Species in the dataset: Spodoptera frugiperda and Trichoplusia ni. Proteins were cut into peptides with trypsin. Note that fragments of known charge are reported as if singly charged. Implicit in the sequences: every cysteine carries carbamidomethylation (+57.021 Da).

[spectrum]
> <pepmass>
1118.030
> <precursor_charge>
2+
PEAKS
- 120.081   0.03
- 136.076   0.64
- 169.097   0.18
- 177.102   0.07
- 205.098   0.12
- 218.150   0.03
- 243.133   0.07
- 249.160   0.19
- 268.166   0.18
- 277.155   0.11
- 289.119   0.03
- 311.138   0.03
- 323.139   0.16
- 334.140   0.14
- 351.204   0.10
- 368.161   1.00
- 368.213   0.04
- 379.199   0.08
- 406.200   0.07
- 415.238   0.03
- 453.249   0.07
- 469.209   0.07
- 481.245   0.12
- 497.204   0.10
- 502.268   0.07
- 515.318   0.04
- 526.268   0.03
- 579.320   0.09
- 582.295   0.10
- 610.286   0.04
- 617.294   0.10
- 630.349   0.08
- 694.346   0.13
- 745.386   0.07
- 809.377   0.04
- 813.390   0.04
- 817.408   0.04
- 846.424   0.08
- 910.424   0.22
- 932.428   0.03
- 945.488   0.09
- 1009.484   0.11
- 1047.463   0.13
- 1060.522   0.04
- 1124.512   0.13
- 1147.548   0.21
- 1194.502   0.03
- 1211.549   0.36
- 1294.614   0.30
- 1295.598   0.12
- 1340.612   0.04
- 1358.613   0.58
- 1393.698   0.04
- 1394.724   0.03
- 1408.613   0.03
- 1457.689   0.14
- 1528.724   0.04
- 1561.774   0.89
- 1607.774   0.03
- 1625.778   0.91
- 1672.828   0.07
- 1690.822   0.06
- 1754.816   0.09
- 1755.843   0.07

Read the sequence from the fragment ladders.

The precursor at m/z 1118.030 with charge 2+ has a neutral mass of 2234.045 Da.

y ladder, read from the C-terminal end, beginning with water plus a proton (19.018):
y2 218.150: +199.132 = a gap consistent with A + K
y(n) 579.320: +361.170 = an unassigned stretch
y(n) 694.346: +115.026 = D
y(n) 809.377: +115.031 = D
y(n) 910.424: +101.047 = T
y(n) 1009.484: +99.060 = V
y(n) 1124.512: +115.028 = D
y(n) 1211.549: +87.037 = S
y(n) 1358.613: +147.064 = F
y(n) 1457.689: +99.076 = V
y(n) 1528.724: +71.035 = A
y(n) 1625.778: +97.054 = P
y(n) 1754.816: +129.038 = E
End of the y ladder to MH+: 480.24 = an unassigned stretch

Reading the b ions from the N-terminus, with a proton (1.007) as the start:
b2 205.098: +204.091 = a gap consistent with F + G
b3 368.161: +163.063 = Y
b4 481.245: +113.084 = L/I
b5 610.286: +129.041 = E

Together the steps give <204.091>YLEPAVFSDVTDD<361.170><199.132>, with each open stretch written as its mass. L stands for leucine or isoleucine, which have the same mass.

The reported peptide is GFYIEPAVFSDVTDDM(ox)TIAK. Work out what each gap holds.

GF accounts for the 204.091 gap (calc. 204.090).
M(ox)TI accounts for the 361.170 gap (calc. 361.167).
AK accounts for the 199.132 gap (calc. 199.132).
Its calculated mass is 2234.045 Da, and the precursor gives 2234.045.

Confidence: 99%
Peak identities: 120.08: imm. F, 136.08: imm. Y, 169.10: int PA, 177.10: a2, 205.10: b2, 218.15: y2, 243.13: int IE, 249.16: int YI-CO, 268.17: int PAV, 277.16: int YI, 311.14: int FY, 368.16: b3, 406.20: int YIE, 415.24: int PAVF, 453.25: a4, 481.25: b4, 502.27: int PAVFS, 515.32: y5-CH4SO, 579.32: y5, 582.30: a5, 610.29: b5, 617.29: int PAVFSD, 630.35: y6-CH4SO, 694.35: y6, 809.38: y7, 813.39: y15^2, 846.42: y8-CH4SO, 910.42: y8, 945.49: y9-CH4SO, 1009.48: y9, 1060.52: y10-CH4SO, 1124.51: y10, 1147.55: y11-CH4SO, 1211.55: y11, 1294.61: y12-CH4SO, 1340.61: y12-H2O, 1358.61: y12, 1457.69: y13, 1528.72: y14, 1561.77: y15-CH4SO, 1607.77: y15-H2O, 1625.78: y15, 1690.82: y16-CH4SO, 1754.82: y16